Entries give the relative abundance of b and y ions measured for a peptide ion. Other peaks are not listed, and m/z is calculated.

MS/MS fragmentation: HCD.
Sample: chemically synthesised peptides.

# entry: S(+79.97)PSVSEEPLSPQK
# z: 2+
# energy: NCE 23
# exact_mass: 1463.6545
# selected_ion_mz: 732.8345
m/z|intensidad|asignación
147.113|4|y_1
265.058|11|b_2
352.090|7|b_3
372.224|37|y_3
451.159|13|b_4
459.256|17|y_4
538.191|4|b_5
600.809|5|y_11²⁺
649.335|3|y_12²⁺
667.233|3|b_6
669.393|36|y_6
796.276|13|b_7
798.436|11|y_7
927.478|12|y_8
1006.413|4|b_9
1014.510|100|y_9
1093.445|6|b_10
1113.579|13|y_10
1200.611|5|y_11
1318.556|2|b_12

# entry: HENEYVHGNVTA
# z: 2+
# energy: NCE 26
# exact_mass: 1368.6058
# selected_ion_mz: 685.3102
m/z|intensidad|asignación
191.103|5|y_2
267.109|30|b_2
455.196|8|b_7²⁺
461.235|5|y_5
483.707|11|b_8²⁺
510.194|6|b_4
540.728|87|b_9²⁺
590.263|100|b_10²⁺
598.294|21|y_6
640.786|35|b_11²⁺
673.258|10|b_5
697.363|5|y_7
772.326|28|b_6
909.385|26|b_7
966.406|8|b_8
989.469|4|y_9
1080.449|4|b_9
1103.512|27|y_10
1179.518|5|b_10
1232.554|15|y_11

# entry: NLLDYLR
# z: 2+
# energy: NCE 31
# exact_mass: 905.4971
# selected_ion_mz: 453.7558
m/z|intensidad|asignación
175.119|18|y_1
228.134|16|b_2
288.203|5|y_2
341.218|6|b_3
451.266|46|y_3
566.293|56|y_4
679.377|100|y_5
792.461|7|y_6

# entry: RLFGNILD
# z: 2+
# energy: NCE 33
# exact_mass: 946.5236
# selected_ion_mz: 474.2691
m/z|intensidad|asignación
134.045|6|y_1
247.129|13|y_2
270.192|2|b_2
294.666|1|b_5²⁺
417.261|5|b_3
474.282|6|b_4
588.325|100|b_5
701.409|80|b_6
814.493|4|b_7

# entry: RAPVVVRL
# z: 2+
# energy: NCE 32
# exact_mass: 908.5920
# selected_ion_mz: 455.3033
m/z|intensidad|asignación
132.102|16|y_1
228.146|32|b_2
288.203|5|y_2
341.734|37|y_6²⁺
387.271|5|y_3
389.756|79|b_7²⁺
424.267|53|b_4
486.340|21|y_4
523.335|100|b_5
585.408|11|y_5
622.404|47|b_6
682.461|74|y_6
753.498|42|y_7

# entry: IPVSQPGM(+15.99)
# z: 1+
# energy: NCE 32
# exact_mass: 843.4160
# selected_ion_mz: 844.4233
m/z|intensidad|asignación
166.053|10|y_1
211.144|14|b_2
223.075|16|y_2
310.213|13|b_3
320.127|100|y_3
397.245|10|b_4
448.186|2|y_4
525.303|38|b_5
535.218|4|y_5
622.356|2|b_6
679.377|3|b_7
731.339|6|y_7

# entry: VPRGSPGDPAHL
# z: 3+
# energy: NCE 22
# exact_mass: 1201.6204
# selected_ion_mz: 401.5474
m/z|intensidad|asignación
132.102|1|y_1
219.129|17|y_4²⁺
249.145|4|b_5²⁺
269.161|8|y_2
276.642|4|y_5²⁺
297.672|2|b_6²⁺
326.182|5|b_7²⁺
340.198|3|y_3
353.680|19|y_7²⁺
383.696|32|b_8²⁺
437.251|41|y_4
497.283|24|b_5
503.757|3|y_10²⁺
536.270|2|b_11²⁺
552.278|100|y_5
609.299|13|y_6
651.357|6|b_7
706.352|3|y_7
766.384|9|b_8

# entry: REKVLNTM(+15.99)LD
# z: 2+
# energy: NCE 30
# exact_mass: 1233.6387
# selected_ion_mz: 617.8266
m/z|intensidad|asignación
247.129|50|y_2
286.151|12|b_2
394.164|31|y_3
414.246|16|b_3
421.248|9|b_7²⁺
494.766|100|b_8²⁺
513.314|41|b_4
551.308|71|b_9²⁺
626.398|53|b_5
722.339|5|y_6
740.441|66|b_6
841.489|28|b_7
988.524|29|b_8

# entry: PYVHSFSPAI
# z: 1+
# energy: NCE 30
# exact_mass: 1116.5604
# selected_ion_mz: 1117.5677
m/z|intensidad|asignación
261.123|33|b_2
360.192|51|b_3
497.251|47|b_4
584.283|58|b_5
731.351|47|b_6
758.383|64|y_7
818.383|100|b_7

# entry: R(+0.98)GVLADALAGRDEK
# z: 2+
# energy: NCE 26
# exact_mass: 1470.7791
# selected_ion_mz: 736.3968
m/z|intensidad|asignación
147.113|9|y_1
215.114|6|b_2
276.155|57|y_2
314.182|41|b_3
391.182|5|y_3
427.266|13|b_4
498.303|4|b_5
523.267|4|y_10²⁺
547.283|2|y_4
579.809|14|y_11²⁺
604.305|26|y_5
613.330|19|b_6
629.344|13|y_12²⁺
657.854|100|y_13²⁺
663.344|8|b_13²⁺
675.342|35|y_6
684.367|2|b_7
788.426|20|y_7
797.452|3|b_8
859.463|54|y_8
868.489|1|b_9
974.490|47|y_9
1045.527|52|y_10
1081.611|2|b_11
1158.611|33|y_11
1196.638|33|b_12
1257.680|4|y_12
1314.701|5|y_13
1325.681|5|b_13

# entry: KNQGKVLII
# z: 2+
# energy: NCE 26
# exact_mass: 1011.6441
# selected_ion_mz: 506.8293
m/z|intensidad|asignación
132.102|10|y_1
243.145|5|b_2
245.186|33|y_2
358.270|3|y_3
371.204|7|b_3
384.740|28|b_7²⁺
428.225|3|b_4
441.282|100|b_8²⁺
442.782|1|y_8²⁺
556.320|11|b_5
642.455|7|y_6
655.389|15|b_6
768.473|48|b_7
770.513|8|y_7
881.557|13|b_8
884.556|27|y_8